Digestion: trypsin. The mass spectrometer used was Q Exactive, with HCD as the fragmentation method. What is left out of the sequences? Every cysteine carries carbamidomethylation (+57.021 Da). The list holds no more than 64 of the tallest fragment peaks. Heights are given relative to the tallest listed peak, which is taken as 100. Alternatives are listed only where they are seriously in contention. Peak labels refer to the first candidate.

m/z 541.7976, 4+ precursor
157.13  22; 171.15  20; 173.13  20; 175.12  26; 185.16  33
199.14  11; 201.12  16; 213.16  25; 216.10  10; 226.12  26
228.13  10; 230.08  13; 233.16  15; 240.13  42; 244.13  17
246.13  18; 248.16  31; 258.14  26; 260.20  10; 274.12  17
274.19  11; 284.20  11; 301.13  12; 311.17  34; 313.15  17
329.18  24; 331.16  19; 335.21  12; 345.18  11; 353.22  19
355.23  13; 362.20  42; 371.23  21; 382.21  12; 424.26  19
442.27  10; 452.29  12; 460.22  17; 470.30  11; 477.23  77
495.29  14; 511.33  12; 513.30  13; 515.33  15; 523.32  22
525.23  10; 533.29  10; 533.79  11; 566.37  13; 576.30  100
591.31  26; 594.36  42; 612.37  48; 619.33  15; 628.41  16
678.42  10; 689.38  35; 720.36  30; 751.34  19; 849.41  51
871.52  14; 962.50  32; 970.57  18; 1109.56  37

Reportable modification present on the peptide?
None.

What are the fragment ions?
248.16: y(2)
362.20: y(3)
477.23: y(4)
576.30: y(5)
689.38: y(6)
849.41: y(7)
962.50: y(8)
1109.56: y(9)
619.33: y(10) 2+
720.36: y(12) 2+
258.14: b(2)
371.23: b(3)
470.30: b(4)
612.37: b(6)
345.18: y(3)-NH3
240.13: b(2)-H2O
353.22: b(3)-H2O
452.29: b(4)-H2O
523.32: b(5)-H2O
594.36: b(6)-H2O
173.13: IS-CO internal
185.16: IV-CO internal
201.12: IS internal
213.16: IV internal
216.10: NT internal
230.08: DN internal
244.13: DK internal
246.13: IC-CO internal
274.12: IC internal
284.20: IVA internal
313.15: SDK-H2O internal
331.16: SDK internal
355.23: IVAA internal

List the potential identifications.
1) EKIVAAISDKFICIVDNTK (prob. 99%)

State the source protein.
Ribose-5-phosphate isomerase A (rpiA, B6EKP6), residues 103 to 121.

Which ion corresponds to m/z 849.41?
The ion at m/z 849.41 is y(7), corresponding to the last 7 residues (CIVDNTK), charge 1+.